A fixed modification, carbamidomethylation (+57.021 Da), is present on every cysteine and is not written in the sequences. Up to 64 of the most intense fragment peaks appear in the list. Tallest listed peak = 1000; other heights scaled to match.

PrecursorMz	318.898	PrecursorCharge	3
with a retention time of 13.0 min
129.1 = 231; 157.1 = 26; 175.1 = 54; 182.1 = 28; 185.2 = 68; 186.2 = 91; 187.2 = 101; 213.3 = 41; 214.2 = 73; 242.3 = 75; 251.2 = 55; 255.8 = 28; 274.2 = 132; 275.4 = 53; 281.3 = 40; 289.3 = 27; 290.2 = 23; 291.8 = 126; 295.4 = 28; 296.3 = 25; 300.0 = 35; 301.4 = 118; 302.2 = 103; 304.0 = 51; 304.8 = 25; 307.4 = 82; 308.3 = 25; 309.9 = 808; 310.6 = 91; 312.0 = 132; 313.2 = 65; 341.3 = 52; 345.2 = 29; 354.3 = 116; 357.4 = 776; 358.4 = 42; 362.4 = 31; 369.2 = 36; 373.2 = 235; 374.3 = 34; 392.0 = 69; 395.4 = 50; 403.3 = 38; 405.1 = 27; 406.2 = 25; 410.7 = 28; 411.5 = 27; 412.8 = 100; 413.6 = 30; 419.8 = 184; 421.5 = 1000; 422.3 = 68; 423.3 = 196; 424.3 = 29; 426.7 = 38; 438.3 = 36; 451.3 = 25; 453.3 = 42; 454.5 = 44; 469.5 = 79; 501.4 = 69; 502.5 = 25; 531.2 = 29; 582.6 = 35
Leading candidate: IKVIKVVR
ID confidence: 99%
Formula: C45H87N13O9 | Bonds covered: 6 of 7 | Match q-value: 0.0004 | Protein match: Large ribosomal subunit protein bL12 (rplL, P02394) | Residues: 69-76
Annotated peaks: 421.5 y7 2+; 357.4 y6 2+; 373.2 y3; 274.2 y2; 291.8 b5 2+; 187.2 y3 2+; 501.4 y4; 175.1 y1; 454.5 b4; 582.6 b5; 374.3 y3 isotope; 502.5 y4 isotope

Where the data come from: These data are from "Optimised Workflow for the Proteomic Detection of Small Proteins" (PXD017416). Taxon: Bacillus subtilis subsp. subtilis str. 168. Sample conditions: strain: 168 trp+; material: cells (intracellular proteins); extract: Arg-C digest; method: LTQ Orbitrap Elite, CID. Fragmentation by CID. Expect fragment mass errors of up to 0.5 m/z.